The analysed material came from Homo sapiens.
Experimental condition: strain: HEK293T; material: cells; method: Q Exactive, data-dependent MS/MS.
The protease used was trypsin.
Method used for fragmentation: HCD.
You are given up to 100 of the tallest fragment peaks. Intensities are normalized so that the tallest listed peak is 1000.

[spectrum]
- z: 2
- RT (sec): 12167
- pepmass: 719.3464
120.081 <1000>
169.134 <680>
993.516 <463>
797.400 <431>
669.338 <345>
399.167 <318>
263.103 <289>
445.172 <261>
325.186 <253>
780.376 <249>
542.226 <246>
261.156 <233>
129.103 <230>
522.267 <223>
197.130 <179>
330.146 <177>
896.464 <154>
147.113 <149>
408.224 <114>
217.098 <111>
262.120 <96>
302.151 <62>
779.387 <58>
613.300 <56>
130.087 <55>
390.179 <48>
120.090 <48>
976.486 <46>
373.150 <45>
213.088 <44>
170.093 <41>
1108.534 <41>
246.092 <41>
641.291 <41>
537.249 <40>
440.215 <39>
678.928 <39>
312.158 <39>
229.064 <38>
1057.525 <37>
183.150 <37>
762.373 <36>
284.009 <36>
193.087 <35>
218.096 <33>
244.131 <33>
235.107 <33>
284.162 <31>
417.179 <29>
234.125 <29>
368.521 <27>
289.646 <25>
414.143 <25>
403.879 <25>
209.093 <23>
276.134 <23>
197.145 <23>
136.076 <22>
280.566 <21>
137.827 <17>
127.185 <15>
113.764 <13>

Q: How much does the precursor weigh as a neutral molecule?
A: 1436.678 Da, the result of (m/z minus 1.00728) times 2.

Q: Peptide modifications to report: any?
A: Yes. Mods: cyclisation to pyroglutamate on the N-terminus.

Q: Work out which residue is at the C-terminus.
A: Residue: lysine (K).

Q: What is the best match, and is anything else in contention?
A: (-17.03)-QAFDPVQFNFNK [0.99]

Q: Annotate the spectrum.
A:
147.113  y1
261.156  y2
408.224  y3
522.267  y4
669.338  y5
797.400  y6
896.464  y7
993.516  y8
1108.534  y9
330.146  b3
445.172  b4
542.226  b5
641.291  b6
129.103  y1-18
130.087  y1-17
244.131  y2-17
780.376  y6-17
976.486  y8-17
302.151  a3
417.179  a4
613.300  a6
169.134  internal PV-28
197.130  internal PV
213.088  internal DP
234.125  internal FN-28
235.107  internal FD-28
262.120  internal FN
263.103  internal FD
276.134  internal QF
312.158  internal DPV
325.186  internal PVQ
390.179  internal QFN
440.215  internal DPVQ
537.249  internal QFNF
120.081  F immonium

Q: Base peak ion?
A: The ion F immonium gives the peak at m/z 120.081; it corresponds to the immonium ion of phenylalanine.

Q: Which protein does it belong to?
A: GDP-D-glucose phosphorylase 1 (GDPGP1, Q6ZNW5), residues 117 to 128.

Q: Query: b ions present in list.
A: b3, b4, b5 and b6.

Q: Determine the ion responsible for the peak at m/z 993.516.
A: m/z 993.516 = y8; the last 8 residues (PVQFNFNK), charge 1+.